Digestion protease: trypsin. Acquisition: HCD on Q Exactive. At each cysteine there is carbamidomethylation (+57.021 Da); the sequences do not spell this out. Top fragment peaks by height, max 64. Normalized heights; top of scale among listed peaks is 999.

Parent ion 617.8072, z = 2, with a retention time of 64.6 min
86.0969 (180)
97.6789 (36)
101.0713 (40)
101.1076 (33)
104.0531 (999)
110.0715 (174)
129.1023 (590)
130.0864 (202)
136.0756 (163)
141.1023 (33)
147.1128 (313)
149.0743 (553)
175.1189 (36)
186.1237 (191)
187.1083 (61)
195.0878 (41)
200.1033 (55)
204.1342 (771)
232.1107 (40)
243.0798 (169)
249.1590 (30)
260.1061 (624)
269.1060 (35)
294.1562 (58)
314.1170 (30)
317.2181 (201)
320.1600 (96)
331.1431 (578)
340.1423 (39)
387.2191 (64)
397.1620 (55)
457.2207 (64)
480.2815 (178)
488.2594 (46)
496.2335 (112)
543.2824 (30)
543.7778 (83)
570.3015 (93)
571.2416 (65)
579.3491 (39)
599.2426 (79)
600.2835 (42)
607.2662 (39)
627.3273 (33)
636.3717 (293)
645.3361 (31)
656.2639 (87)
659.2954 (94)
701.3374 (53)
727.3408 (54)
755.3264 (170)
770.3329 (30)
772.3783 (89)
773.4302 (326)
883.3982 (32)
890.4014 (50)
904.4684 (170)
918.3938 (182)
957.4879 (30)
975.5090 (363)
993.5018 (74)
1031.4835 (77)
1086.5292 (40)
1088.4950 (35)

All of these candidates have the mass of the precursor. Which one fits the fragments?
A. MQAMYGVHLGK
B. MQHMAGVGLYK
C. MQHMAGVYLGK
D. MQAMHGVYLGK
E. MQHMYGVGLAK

(D)
Matched b and y ions stand at 13 for A, 12 for B, 16 for C, 19 for D and 6 for E.

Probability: 99%
Fragment matches: imm. L/I = 86.0969, imm. Q = 101.0713, imm. K = 101.1076, imm. M = 104.0531, imm. H = 110.0715, y1-18 = 129.1023, y1-17 = 130.0864, imm. Y = 136.0756, y1 = 147.1128, y2-18 = 186.1237, y2-17 = 187.1083, int(HG) = 195.0878, int(QA) = 200.1033, y2 = 204.1342, a2 = 232.1107, b2-17 = 243.0798, b2 = 260.1061, int(MH) = 269.1060, int(HGV) = 294.1562, b3-17 = 314.1170, y3 = 317.2181, int(GVY) = 320.1600, b3 = 331.1431, int(AMH) = 340.1423, y7^2 = 387.2191, int(AMHG) = 397.1620, int(HGVY) = 457.2207, y4 = 480.2815, y9^2 = 488.2594, y10-17^2 = 543.7778, y5 = 579.3491, b5 = 599.2426, y6 = 636.3717, b6 = 656.2639, a7 = 727.3408, b7 = 755.3264, y7 = 773.4302, a8 = 890.4014, y8 = 904.4684, b8 = 918.3938, y9 = 975.5090, b9 = 1031.4835, b10 = 1088.4950